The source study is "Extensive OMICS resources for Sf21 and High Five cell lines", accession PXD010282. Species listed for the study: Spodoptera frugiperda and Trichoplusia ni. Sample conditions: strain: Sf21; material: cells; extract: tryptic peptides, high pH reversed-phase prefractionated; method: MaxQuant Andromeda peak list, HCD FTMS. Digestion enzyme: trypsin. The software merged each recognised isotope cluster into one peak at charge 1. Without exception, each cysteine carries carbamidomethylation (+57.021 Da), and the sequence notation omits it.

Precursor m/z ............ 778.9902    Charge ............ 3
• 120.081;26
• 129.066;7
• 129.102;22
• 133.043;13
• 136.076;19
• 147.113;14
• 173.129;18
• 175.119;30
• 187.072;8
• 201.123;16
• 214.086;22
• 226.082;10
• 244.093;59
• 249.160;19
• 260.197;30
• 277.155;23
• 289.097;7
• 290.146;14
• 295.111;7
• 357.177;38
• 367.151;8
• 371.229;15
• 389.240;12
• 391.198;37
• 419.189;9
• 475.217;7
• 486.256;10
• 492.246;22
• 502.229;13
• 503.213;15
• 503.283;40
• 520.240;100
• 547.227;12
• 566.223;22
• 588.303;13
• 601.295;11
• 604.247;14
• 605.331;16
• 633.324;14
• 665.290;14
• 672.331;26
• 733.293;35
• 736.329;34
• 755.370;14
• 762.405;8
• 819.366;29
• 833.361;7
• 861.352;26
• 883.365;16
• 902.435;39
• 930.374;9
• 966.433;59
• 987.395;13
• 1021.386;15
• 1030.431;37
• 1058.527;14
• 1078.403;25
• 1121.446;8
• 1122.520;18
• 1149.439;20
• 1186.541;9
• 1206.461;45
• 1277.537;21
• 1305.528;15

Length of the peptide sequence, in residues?
The peptide has 20 residues.

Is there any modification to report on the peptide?
Yes. Mods: oxidation on M14 and oxidation on M17.

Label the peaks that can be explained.
  175.119 y1 +R
  290.146 y2 +D
  419.189 y3 +E
  566.223 y4 +M(ox)
  665.290 y5 +V
  736.329 y6 +A
  883.365 y7 +M(ox)
  1030.431 y8 +F
  547.227 b4
  604.247 b5 +G
  733.293 b6 +E
  367.151 b6²⁺
  861.352 b7 +Q
  1021.386 b8 +C
  1078.403 b9 +G
  1149.439 b10 +A
  1206.461 b11 +G
  1305.528 b12 +V
  502.229 y4-CH4SO
  601.295 y5-CH4SO
  672.331 y6-CH4SO
  819.366 y7-CH4SO
  966.433 y8-CH4SO
  1122.520 y10-CH4SO
  833.361 a7
  1121.446 a10
  1277.537 a12
  289.097 internal-CGA
  120.081 imm(F)
  133.043 imm(C(cam))

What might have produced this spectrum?
RECTGEQCGAGVFM(ox)AVM(ox)EDR (prob. 99%)

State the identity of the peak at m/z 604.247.
The annotation at m/z 604.247 is b5, which stands for the first 5 residues (RECTG), charge 1+.

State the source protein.
Ubiquitin-ribosomal protein eS31 fusion protein (P68203, Spodoptera frugiperda), residues 119 to 138; the same sequence is also encoded elsewhere (other genes: 2).

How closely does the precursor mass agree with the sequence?
The error is -0.4 ppm, given a calculated m/z of 778.9905.

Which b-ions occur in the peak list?
b4, b5, b6, b7, b8, b9, b10, b11 and b12.